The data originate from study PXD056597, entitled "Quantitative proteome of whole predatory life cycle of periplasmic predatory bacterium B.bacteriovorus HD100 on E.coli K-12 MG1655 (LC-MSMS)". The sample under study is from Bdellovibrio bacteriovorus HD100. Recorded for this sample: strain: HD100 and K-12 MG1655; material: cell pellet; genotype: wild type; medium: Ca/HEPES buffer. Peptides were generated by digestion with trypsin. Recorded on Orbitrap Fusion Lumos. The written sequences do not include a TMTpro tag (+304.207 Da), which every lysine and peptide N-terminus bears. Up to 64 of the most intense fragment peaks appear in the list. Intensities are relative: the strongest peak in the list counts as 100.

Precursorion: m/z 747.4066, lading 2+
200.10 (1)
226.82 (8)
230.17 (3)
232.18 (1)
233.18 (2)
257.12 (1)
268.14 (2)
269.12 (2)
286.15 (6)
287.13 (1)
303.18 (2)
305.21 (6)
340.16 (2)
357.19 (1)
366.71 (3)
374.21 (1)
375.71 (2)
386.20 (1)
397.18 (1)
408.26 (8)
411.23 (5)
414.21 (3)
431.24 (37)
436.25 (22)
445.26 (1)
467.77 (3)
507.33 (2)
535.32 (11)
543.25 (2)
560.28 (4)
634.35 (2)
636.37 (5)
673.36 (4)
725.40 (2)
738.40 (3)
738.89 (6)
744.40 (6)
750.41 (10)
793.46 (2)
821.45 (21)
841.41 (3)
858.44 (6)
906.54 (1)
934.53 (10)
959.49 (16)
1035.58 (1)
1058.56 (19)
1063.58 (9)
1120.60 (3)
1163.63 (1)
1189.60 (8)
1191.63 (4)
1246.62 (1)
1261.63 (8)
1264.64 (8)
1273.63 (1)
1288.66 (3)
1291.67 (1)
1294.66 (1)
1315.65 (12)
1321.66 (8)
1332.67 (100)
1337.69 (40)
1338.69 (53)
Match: MVTNAIEGAQR
Posterior probability: 99%
Precursor mass error: -0.4 ppm; Matched intensity: 46%; Backbone bonds with an ion: 9 of 10; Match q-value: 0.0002; Source protein: Protein translocase subunit SecA (secA, Q6MR29); Location: 609-619; Organism: Bdellovibrio bacteriovorus
Matched peaks: internal AQ = 200.10, internal GAQ = 257.12, internal TNA-H2O = 269.12, y2-NH3 = 286.15, internal TNA = 287.13, y2 = 303.18, cleaved tag = 305.21, y3-NH3 = 357.19, y3 = 374.21, internal VTNA = 386.20, a1 = 408.26, y4-NH3 = 414.21, y4 = 431.24, b1 = 436.25, a2 = 507.33, b2 = 535.32, y5-NH3 = 543.25, y5 = 560.28, b3 = 636.37, y6 = 673.36, precursor-H2O++ = 738.40, precursor-NH3++ = 738.89, y7 = 744.40, b4 = 750.41, a5 = 793.46, b5 = 821.45, y8-NH3 = 841.41, y8 = 858.44, a6 = 906.54, b6 = 934.53, y9 = 959.49, a7 = 1035.58, y10 = 1058.56, b7 = 1063.58, b8 = 1120.60, a9 = 1163.63, b9 = 1191.63